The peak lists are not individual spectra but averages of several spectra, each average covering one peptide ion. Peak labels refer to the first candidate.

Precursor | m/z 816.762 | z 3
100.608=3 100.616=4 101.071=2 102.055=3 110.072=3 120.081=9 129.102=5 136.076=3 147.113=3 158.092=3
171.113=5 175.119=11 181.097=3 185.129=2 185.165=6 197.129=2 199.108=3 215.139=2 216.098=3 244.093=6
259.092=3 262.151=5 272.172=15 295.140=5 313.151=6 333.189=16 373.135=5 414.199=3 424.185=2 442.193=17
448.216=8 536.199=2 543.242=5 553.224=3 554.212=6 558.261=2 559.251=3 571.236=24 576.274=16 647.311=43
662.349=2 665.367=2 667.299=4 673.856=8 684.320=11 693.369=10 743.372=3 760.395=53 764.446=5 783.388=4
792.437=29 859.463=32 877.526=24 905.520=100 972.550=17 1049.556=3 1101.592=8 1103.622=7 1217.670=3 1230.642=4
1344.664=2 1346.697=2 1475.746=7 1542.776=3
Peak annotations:
101.071 immonium Q
102.055 immonium E
158.092 y1-NH3
171.113 int. AV
175.119 y1
181.097 int. PT-H2O
185.129 int. IA
199.108 int. PT
216.098 y4-NH3²⁺
244.093 int. QD
259.092 int. EE
262.151 y2
333.189 y3
448.216 y4
558.261 y5-H2O
559.251 y5-NH3
576.274 y5
647.311 y6
665.367 a7
693.369 b7
743.372 y7-NH3
760.395 y7
764.446 a8
792.437 b8
859.463 y8
877.526 a9
905.520 b9
972.550 y9
1101.592 y10
1103.622 b11
1230.642 y11
Assignment: E[Glu->pyro-Glu]GTRPAVVIPTN[Deamidated]EELVIAQDASR (almost certain)
Elemental formula: C105H174N30O37
Bonds covered: 15 of 22
Organism: Escherichia coli

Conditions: Sample organism: Escherichia coli. Fragmentation technique: HCD.